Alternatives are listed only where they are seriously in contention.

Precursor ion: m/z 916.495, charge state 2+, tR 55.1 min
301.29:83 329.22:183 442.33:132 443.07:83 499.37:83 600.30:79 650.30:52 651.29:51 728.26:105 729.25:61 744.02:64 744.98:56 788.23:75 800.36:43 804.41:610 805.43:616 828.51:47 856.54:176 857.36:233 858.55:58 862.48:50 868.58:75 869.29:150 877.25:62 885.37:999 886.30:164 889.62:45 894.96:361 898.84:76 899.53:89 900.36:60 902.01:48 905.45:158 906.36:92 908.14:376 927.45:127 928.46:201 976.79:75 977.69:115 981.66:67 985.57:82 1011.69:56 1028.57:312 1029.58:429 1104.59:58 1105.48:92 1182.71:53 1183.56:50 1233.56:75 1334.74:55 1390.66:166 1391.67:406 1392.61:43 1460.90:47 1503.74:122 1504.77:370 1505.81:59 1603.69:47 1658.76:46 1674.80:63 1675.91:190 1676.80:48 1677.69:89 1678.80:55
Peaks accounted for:
650.30	y6
804.41	y8 +PG
905.45	y9 +T
1104.59	y11 +QA
1390.66	y14 +GTQ
1503.74	y15 +I
329.22	b1 +(+229.16)-V
442.33	b2 +I
499.37	b3 +G
600.30	b4 +T
728.26	b5 +Q
856.54	b6 +Q
927.45	b7 +A
1028.57	b8 +T
1182.71	b10 +PG
1011.69	b8-NH3
301.29	a1
828.51	a6
899.53	a7
729.25	b5 iso1
906.36	y9 iso1
Candidate: (+229.16)-VIGTQQATPGPAYSGR, probability 99%
PTMs: a TMT 6/10/11-plex tag on the N-terminus
Share of listed intensity explained: 31%
Bond coverage: 9 of 15
Peptide ends: one end was not made by the enzyme
Stretches of unproven order: P9-G10, P11-R16

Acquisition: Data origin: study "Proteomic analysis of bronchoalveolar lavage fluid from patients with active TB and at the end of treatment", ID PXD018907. Origin (species): Homo sapiens. The digestion used trypsin. Which instrument and fragmentation? Orbitrap Fusion Lumos and CID. Expect fragment mass errors of up to 0.5 m/z.